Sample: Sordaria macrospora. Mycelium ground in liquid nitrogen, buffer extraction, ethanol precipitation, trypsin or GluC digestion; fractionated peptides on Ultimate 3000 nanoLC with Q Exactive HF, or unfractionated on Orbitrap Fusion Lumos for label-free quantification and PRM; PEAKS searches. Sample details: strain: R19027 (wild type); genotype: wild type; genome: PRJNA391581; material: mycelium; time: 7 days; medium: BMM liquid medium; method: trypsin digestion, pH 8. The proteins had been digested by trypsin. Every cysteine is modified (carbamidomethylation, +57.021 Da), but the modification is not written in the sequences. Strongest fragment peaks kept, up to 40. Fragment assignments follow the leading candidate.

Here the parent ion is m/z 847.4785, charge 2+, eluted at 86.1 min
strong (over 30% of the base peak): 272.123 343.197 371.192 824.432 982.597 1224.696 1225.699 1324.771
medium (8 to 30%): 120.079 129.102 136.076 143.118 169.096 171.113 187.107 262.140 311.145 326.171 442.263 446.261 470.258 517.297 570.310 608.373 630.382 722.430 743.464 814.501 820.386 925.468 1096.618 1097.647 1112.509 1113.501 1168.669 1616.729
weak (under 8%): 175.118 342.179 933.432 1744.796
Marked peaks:
262.14 y2 +N[Deamidated]K
446.26 y4 +AL
517.30 y5 +A
630.38 y6 +L
743.46 y7 +I
814.50 y8 +A
982.60 y10 +PA
1096.62 y11 +N
1224.70 y13 +GA
272.12 b3 +VGD
371.19 b4 +V
470.26 b5 +V
129.10 a2
343.20 a4
442.26 a5
169.10 int. PA
342.18 int. VGAN
1225.70 y13 M+1
Candidate peptides: {"VGDVVGANPAAILAALN[Deamidated]K": "confident"}
Chemical formula: C75H128N20O24
Calculated mass: 1692.9410 Da
Explained intensity: 63%
Bonds covered: 11 of 17
Source protein: Thioredoxin domain-containing protein (SMACR_04684, A0A8S8ZNI7)
Organism: Sordaria macrospora
Measured neutral mass: 1692.942 Da